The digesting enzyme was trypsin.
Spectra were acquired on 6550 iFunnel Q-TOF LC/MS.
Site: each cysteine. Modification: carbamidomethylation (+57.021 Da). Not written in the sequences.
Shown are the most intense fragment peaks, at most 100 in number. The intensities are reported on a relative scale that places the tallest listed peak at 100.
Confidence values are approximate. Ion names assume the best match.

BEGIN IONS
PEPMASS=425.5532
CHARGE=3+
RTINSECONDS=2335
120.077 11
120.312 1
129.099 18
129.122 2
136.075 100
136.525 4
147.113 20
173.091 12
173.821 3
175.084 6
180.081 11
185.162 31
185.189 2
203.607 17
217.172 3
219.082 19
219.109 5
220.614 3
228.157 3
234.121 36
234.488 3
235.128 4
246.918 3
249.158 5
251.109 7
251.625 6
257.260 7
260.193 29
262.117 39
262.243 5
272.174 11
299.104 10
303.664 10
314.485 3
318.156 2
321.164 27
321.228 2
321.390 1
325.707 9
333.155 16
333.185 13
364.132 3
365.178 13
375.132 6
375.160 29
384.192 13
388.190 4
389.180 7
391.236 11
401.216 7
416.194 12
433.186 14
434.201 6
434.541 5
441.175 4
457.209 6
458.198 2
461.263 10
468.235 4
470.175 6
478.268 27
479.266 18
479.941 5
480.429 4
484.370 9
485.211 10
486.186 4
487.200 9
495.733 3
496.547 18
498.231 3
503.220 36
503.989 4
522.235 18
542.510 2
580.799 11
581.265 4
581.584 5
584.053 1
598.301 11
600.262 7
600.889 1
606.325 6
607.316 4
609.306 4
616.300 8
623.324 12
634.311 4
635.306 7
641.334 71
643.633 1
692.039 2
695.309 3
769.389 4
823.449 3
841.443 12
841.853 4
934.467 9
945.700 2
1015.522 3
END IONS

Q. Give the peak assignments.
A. [(136.075, "imm Y"), (641.334, "y5"), (262.117, "b2"), (234.121, "a2"), (503.220, "b5-H2O"), (260.193, "y2"), (478.268, "y4"), (321.164, "y5^2"), (147.113, "y1"), (333.155, "b3"), (841.443, "y7"), (416.194, "b4-H2O"), (173.091, "internal-AT"), (623.324, "y5-H2O"), (580.799, "y10^2"), (391.236, "y3"), (616.300, "b6-H2O"), (606.325, "a6"), (434.201, "b4"), (634.311, "b6"), (823.449, "y7-H2O")]

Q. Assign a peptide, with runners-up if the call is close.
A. NFATSLYSMIK
Match confidence: very strong

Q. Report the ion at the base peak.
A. Assignment for m/z 136.075: imm Y, i.e. the immonium ion of tyrosine.